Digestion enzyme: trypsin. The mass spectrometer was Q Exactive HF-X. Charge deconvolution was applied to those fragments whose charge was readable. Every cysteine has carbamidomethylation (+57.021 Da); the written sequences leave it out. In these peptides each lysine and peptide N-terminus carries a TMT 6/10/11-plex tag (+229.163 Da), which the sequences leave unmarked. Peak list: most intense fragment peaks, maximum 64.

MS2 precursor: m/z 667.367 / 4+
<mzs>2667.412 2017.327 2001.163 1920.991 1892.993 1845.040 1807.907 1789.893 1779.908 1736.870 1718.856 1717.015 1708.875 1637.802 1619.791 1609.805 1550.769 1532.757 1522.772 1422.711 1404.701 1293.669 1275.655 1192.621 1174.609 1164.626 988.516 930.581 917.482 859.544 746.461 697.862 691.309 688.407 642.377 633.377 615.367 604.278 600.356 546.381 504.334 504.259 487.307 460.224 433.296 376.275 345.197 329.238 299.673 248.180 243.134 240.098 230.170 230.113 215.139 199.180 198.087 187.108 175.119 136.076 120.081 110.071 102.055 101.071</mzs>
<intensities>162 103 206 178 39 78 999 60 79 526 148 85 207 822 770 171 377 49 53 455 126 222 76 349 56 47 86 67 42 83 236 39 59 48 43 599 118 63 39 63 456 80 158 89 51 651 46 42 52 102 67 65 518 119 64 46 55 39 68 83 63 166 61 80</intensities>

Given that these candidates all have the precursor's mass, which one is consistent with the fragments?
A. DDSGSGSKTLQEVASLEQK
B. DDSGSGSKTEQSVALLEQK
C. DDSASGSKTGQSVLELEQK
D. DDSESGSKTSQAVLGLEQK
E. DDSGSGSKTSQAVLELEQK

B

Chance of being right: 99%
Marked peaks: {"1807.907": "b14", "1637.802": "b12", "1619.791": "b12-H2O", "376.275": "y1", "633.377": "y3", "1736.870": "b13", "230.170": "whole tag", "504.334": "y2", "1422.711": "b10", "1550.769": "b11", "1192.621": "b8", "746.461": "y4", "1293.669": "b9", "1708.875": "a13", "1920.991": "b15", "1609.805": "a12", "487.307": "y2-NH3", "1718.856": "b13-H2O", "1404.701": "b10-H2O", "615.367": "y3-H2O", "460.224": "b2", "859.544": "y5", "101.071": "imm Q", "1779.908": "a14", "1275.655": "b9-H2O", "930.581": "y6", "243.134": "int. LE", "215.139": "int. LE-CO", "604.278": "b4", "102.055": "imm E", "1789.893": "b14-H2O", "691.309": "b5", "1174.609": "b8-H2O", "1522.772": "a11", "1532.757": "b11-H2O", "1164.626": "a8", "345.197": "b1", "187.108": "int. SV", "1892.993": "a15"}